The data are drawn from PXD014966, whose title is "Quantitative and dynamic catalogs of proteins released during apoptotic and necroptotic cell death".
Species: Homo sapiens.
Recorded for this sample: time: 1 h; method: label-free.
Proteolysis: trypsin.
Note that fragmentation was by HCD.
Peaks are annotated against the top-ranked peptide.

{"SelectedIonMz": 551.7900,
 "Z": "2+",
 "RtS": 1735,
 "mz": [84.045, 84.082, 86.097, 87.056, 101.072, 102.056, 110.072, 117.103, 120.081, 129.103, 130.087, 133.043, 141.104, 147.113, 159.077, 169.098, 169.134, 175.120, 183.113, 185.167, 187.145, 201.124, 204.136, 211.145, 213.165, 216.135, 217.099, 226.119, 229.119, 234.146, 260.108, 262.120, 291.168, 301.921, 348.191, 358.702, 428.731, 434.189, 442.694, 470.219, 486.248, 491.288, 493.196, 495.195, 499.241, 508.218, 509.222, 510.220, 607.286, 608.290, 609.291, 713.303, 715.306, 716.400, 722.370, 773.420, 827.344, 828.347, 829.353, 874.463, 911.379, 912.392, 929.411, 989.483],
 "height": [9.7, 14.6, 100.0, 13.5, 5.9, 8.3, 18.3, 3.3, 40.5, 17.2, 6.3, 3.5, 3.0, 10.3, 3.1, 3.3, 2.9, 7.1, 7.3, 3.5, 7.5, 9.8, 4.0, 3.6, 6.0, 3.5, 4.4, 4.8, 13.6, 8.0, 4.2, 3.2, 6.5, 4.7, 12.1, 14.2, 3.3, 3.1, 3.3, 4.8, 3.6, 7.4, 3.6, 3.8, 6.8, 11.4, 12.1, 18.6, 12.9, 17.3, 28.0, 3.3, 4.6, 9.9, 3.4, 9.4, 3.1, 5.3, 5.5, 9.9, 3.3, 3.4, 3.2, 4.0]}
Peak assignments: y1 = 147.11, y2 = 204.14, y3 = 291.17, y5 = 491.29, y7 = 716.40, y7++ = 358.70, y8 = 773.42, y9 = 874.46, y10 = 989.48, b2 = 229.12, y1-H2O = 129.10, y1-NH3 = 130.09, y9-H2O++ = 428.73, y10-H2O++ = 486.25, a2 = 201.12, Q-NH3 immonium = 84.05, K-NH3 immonium = 84.08, L/I immonium = 86.10, Q immonium = 101.07
Proposed sequence: LDTGPQSLSGK, probability 0.99
Modifications: none | Chemical formula: C46H79N13O18 | Monoisotopic mass: 1101.5666 Da | Precursor mass error: -1.0 ppm | Intensity explained: 43% | Backbone bonds with an ion: 8 of 10 | Source protein: General transcription factor IIF subunit 1 (GTF2F1, P35269) | Protein positions: 425-435 | Residues whose order the peaks leave open: P5-Q6, S7-L8